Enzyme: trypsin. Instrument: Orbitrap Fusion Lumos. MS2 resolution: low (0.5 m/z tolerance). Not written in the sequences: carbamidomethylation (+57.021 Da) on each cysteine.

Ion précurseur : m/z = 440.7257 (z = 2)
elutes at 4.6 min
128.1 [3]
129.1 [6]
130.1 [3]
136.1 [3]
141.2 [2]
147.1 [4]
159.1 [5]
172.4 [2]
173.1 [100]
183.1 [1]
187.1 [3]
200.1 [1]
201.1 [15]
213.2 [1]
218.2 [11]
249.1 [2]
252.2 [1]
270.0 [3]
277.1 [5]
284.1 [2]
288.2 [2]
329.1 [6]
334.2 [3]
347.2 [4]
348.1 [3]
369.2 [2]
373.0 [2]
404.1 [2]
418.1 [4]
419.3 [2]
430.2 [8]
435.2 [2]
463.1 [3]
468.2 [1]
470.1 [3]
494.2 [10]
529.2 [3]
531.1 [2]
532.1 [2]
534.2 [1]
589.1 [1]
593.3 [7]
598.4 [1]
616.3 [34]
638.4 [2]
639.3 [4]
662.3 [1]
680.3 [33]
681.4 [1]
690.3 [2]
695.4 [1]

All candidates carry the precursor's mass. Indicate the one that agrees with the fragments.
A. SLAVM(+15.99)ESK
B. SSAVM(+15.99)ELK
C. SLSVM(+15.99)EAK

Answer: C
The counts of b and y ions that match are 3 for A, 1 for B and 9 for C.

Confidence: 0.99
Fragment matches: {"147.1": "y1", "218.2": "y2", "347.2": "y3", "494.2": "y4", "593.3": "y5", "680.3": "y6", "201.1": "b2", "288.2": "b3", "129.1": "y1-H2O", "329.1": "y3-H2O", "173.1": "a2", "681.4": "y6 isotope"}